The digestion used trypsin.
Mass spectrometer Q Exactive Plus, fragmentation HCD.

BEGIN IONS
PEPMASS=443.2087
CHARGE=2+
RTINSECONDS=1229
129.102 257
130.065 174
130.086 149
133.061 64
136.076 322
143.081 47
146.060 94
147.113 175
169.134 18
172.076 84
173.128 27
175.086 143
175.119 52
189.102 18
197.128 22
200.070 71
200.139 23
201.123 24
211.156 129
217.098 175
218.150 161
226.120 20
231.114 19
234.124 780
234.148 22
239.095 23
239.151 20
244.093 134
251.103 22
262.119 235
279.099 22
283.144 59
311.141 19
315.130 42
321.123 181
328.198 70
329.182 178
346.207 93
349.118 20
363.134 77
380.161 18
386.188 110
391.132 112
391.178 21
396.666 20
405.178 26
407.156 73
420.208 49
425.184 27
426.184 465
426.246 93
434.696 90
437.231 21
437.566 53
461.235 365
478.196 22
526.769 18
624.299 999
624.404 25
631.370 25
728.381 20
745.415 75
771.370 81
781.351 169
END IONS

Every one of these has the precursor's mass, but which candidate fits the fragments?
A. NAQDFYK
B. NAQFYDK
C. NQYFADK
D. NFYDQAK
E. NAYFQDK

NFYDQAK, labeled D. Compare the matched b and y ions: 3 for A, 3 for B, 3 for C, 9 for D and 3 for E.

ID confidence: very strong
What each peak is:
147.113,y1
218.150,y2
346.207,y3
461.235,y4
624.299,y5
771.370,y6
386.188,y6++
262.119,b2
425.184,b3
129.102,y1-H2O
130.086,y1-NH3
200.139,y2-H2O
201.123,y2-NH3
328.198,y3-H2O
329.182,y3-NH3
234.124,a2
434.696,p-NH3++
244.093,internal-DQ
251.103,internal-YD-CO
279.099,internal-YD
283.144,internal-FY-CO
311.141,internal-FY
315.130,internal-DQA
407.156,internal-YDQ
478.196,internal-YDQA
136.076,Imm-Y